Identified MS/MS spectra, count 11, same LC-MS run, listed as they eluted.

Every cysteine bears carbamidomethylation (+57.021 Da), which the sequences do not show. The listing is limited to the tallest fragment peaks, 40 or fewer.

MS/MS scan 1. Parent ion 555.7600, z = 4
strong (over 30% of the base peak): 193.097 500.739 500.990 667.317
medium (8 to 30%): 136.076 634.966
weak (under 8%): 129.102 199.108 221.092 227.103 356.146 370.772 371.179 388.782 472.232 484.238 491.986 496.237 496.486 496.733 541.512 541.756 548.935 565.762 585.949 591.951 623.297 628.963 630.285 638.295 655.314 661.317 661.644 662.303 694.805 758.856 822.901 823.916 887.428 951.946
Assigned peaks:
136.08 → imm. Y
193.10 → a2
199.11 → internal PE-CO
221.09 → b2
227.10 → internal PE
356.15 → internal PEE
472.23 → b8-H2O(2+)
484.24 → internal PEEK
500.74 → y17(4+)
500.99 → y17(4+) isotope
548.94 → y14(3+)
565.76 → y10(2+)
591.95 → y15(3+)
630.29 → y11(2+)
634.97 → y16(3+)
655.31 → y5-NH3
667.32 → y17(3+)
694.81 → y12(2+)
758.86 → y13(2+)
822.90 → y14(2+)
887.43 → y15(2+)
951.95 → y16(2+)
Peptide candidates:
1. GYPEEKKEEEGSANRRPED - 90%
Modifications: none; Elemental formula: C91H142N28O37

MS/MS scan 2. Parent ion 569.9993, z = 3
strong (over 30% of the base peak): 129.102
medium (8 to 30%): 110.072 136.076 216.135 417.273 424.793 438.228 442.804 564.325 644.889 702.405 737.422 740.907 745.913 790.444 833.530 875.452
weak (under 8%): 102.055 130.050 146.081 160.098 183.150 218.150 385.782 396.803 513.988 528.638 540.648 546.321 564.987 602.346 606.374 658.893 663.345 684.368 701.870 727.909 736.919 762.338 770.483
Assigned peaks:
110.07 → imm. H
216.14 → internal SK
218.15 → y2
417.27 → b7(2+)
438.23 → y9(2+)
564.33 → precursor-NH3(3+)
602.35 → b11(2+)
658.89 → b12(2+)
684.37 → y13(2+)
702.41 → b13(2+)
736.92 → b14-H2O(2+)
737.42 → b14-H2O(2+) isotope
740.91 → y14(2+)
745.91 → b14(2+)
790.44 → y15(2+)
833.53 → b7
875.45 → y9
Peptide candidates:
1. KVLKQVHPDTGISSKA - 99%
Modifications: none; Elemental formula: C75H130N22O23

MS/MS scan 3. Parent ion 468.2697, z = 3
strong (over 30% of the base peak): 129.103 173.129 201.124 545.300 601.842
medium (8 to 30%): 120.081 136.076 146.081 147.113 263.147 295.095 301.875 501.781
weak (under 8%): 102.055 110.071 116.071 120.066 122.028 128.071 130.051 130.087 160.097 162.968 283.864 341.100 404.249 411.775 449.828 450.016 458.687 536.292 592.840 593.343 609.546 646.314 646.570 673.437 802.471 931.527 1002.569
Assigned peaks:
102.06 → imm. E
129.10 → y1-H2O
130.09 → y1-NH3
147.11 → y1
173.13 → a2
201.12 → b2
501.78 → y9(2+)
536.29 → y10-H2O(2+)
545.30 → y10(2+)
592.84 → y11-H2O(2+)
593.34 → y11-H2O(2+) isotope
601.84 → y11(2+)
673.44 → y6
931.53 → y8
1002.57 → y9
Peptide candidates:
1. SLLSAEEAAKQKK - 99%
Modifications: none; Elemental formula: C60H107N17O21

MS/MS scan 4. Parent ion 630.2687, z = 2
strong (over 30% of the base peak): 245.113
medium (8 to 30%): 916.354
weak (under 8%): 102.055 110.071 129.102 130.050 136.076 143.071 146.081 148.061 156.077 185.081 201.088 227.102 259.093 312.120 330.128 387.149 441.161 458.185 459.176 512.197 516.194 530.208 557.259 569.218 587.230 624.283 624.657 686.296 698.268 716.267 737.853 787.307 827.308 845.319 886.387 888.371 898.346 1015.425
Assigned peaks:
102.06 → a1
130.05 → y1-H2O
148.06 → y1
201.09 → internal EA
227.10 → y2-H2O
245.11 → y2
259.09 → b2
312.12 → b3-H2O
330.13 → b3
387.15 → internal EAGE
441.16 → b4-H2O
459.18 → b4
512.20 → b5-H2O
530.21 → b5
569.22 → b6-H2O
587.23 → b6
698.27 → b7-H2O
716.27 → b7
827.31 → b8-H2O
845.32 → b8
898.35 → b9-H2O
916.35 → b9
1015.43 → b10
Peptide candidates:
1. EEAEAGEEAVPE - 99%
Modifications: none; Elemental formula: C51H78N12O25

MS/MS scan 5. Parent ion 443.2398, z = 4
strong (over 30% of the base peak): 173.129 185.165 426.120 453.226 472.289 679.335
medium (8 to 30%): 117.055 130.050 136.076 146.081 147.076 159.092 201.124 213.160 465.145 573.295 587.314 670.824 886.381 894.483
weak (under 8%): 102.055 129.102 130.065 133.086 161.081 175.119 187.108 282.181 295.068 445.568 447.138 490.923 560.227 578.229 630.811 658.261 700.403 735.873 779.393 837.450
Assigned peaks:
173.13 → internal SI-CO
175.12 → y1
185.17 → a2
187.11 → internal VS
201.12 → internal SI
213.16 → b2
282.18 → b3-H2O
453.23 → y12(3+)
472.29 → y4
490.92 → y13(3+)
573.30 → y10(2+)
587.31 → y5
630.81 → y11(2+)
670.82 → y12-NH3(2+)
679.34 → y12(2+)
700.40 → y6
735.87 → y13(2+)
779.39 → y14(2+)
837.45 → y7
894.48 → y8
Peptide candidates:
1. IVSIPDNHGHIDPSLR - 99%
Modifications: none; Elemental formula: C77H124N24O24

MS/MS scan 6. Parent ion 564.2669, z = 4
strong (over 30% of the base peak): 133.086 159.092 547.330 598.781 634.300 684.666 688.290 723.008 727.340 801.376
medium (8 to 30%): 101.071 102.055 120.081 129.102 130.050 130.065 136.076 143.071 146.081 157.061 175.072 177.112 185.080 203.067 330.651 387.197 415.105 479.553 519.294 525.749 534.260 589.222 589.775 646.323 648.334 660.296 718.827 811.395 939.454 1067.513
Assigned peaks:
101.07 → imm. Q
102.06 → imm. E
136.08 → imm. Y
159.09 → imm. W
175.07 → a2
203.07 → b2
415.11 → b4-H2O
519.29 → y4
525.75 → y8-NH3(2+)
534.26 → y8(2+)
589.22 → b5
589.78 → y9-H2O(2+)
598.78 → y9(2+)
634.30 → y10(2+)
646.32 → y15(3+)
648.33 → y5
660.30 → a6
684.67 → y16(3+)
688.29 → b6
718.83 → y11-NH3(2+)
723.01 → y17(3+)
727.34 → y11(2+)
801.38 → b7
811.40 → y6
939.45 → y7
1067.51 → y8
Peptide candidates:
1. SDDDRVIWAEQQYEKERS - 99%
Modifications: none; Elemental formula: C95H144N28O36

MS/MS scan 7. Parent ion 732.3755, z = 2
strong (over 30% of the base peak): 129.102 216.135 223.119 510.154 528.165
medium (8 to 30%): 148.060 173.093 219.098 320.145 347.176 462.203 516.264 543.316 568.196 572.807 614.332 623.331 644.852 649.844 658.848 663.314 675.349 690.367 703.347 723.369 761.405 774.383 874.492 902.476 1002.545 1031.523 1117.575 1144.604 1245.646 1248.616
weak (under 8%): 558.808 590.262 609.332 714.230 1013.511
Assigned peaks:
148.06 → y1
173.09 → internal TA
216.14 → b2
219.10 → y2
320.15 → y3
347.18 → b3
462.20 → b4
516.26 → b9(2+)
572.81 → b10(2+)
590.26 → b5
623.33 → b11(2+)
649.84 → b12-H2O(2+)
658.85 → b12(2+)
675.35 → a6
690.37 → y6
703.35 → b6
723.37 → precursor-H2O(2+)
761.41 → y7
774.38 → b7
874.49 → y8
902.48 → b8
1002.55 → y9
1013.51 → b9-H2O
1031.52 → b9
1117.58 → y10
1144.60 → b10
1245.65 → b11
1248.62 → y11
Peptide candidates:
1. SKMDQLAKELTAE - 99%
Modifications: none; Elemental formula: C61H106N16O23S

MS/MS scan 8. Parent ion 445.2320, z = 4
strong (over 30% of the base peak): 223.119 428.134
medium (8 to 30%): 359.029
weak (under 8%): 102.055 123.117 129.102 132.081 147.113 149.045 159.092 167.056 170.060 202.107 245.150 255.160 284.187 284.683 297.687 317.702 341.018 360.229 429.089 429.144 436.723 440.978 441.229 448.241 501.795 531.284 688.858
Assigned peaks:
102.06 → imm. E
129.10 → y1-H2O
147.11 → y1
159.09 → imm. W
440.98 → precursor-NH3(4+)
441.23 → precursor-NH3(4+) isotope
448.24 → y4
501.80 → y9(2+)
531.28 → y14(3+)
688.86 → y12(2+)
Peptide candidates:
1. WSKMDQLAKELTAEK - 90%
Modifications: none; Elemental formula: C78H128N20O25S

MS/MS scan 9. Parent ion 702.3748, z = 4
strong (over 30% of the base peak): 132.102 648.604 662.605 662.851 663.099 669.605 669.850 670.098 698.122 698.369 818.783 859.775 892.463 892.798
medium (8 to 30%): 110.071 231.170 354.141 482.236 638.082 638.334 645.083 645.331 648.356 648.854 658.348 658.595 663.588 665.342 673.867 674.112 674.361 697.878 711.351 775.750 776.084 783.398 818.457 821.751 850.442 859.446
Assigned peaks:
110.07 → imm. H
132.10 → y1
231.17 → y2
354.14 → b3
482.24 → b4
648.36 → y22(4+)
648.60 → y22(4+) isotope
648.85 → y22(4+) 2nd isotope
669.85 → y12-H2O(2+)
697.88 → precursor-H2O(4+)
698.12 → precursor-NH3(4+)
698.37 → precursor-NH3(4+) isotope
775.75 → y20(3+)
776.08 → y20(3+) isotope
783.40 → b13(2+)
818.46 → y21(3+)
821.75 → b21(3+)
859.45 → b22(3+)
859.78 → b22(3+) isotope
892.46 → b23(3+)
892.80 → b23(3+) isotope
Peptide candidates:
1. DTHKSEIAHRFKDLGEEHFKGLVL - 90%
Modifications: none; Elemental formula: C126H196N36O37

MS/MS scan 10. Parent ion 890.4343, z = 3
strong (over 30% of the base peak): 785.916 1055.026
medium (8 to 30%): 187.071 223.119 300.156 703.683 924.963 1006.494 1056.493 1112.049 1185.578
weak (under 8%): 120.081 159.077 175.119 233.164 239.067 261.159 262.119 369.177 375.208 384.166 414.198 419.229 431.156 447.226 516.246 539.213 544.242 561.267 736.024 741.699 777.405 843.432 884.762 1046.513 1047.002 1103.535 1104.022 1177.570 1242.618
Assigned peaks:
120.08 → imm. F
159.08 → a2
175.12 → y1
187.07 → b2
233.16 → internal LF-CO
261.16 → internal LF
262.12 → internal FN
300.16 → b3
419.23 → a4
447.23 → b4
539.21 → internal PYYD
544.24 → b5-NH3
561.27 → b5
777.41 → y12-NH3(2+)
785.92 → y12(2+)
843.43 → y13(2+)
884.76 → precursor-NH3(3+)
924.96 → y14(2+)
1006.49 → y15(2+)
1046.51 → y16-NH3(2+)
1055.03 → y16(2+)
1103.54 → y17-NH3(2+)
1112.05 → y17(2+)
1185.58 → y18(2+)
Peptide candidates:
1. GELFNPYYDPLQWKSSHFERR - 90%
Modifications: none; Elemental formula: C124H173N33O34

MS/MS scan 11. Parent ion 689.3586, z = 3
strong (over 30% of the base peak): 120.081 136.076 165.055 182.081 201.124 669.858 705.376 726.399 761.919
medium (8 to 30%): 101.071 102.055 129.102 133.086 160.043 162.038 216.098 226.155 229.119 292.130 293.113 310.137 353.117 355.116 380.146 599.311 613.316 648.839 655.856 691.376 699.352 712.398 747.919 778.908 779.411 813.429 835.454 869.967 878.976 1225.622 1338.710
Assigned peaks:
101.07 → imm. Q
102.06 → imm. E
120.08 → imm. F
136.08 → imm. Y
182.08 → y1
201.12 → a2
216.10 → internal SQ
229.12 → b2
292.13 → y2-H2O
293.11 → y2-NH3
310.14 → y2
380.15 → y3-NH3
613.32 → b11(2+)
669.86 → b12(2+)
726.40 → b13(2+)
761.92 → b14(2+)
835.45 → b15(2+)
869.97 → b16-H2O(2+)
878.98 → b16(2+)
1225.62 → b11
1338.71 → b12
Peptide candidates:
1. DLGEEHFKGLVLIAFSQY - 90%
Modifications: none; Elemental formula: C97H144N22O28

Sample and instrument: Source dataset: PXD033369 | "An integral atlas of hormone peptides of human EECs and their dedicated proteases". The sample was prepared from Homo sapiens. Experimental condition: genotype: CPE knockout. Note that the peptides were measured with no protease digestion. Data were collected on Orbitrap Exploris 480.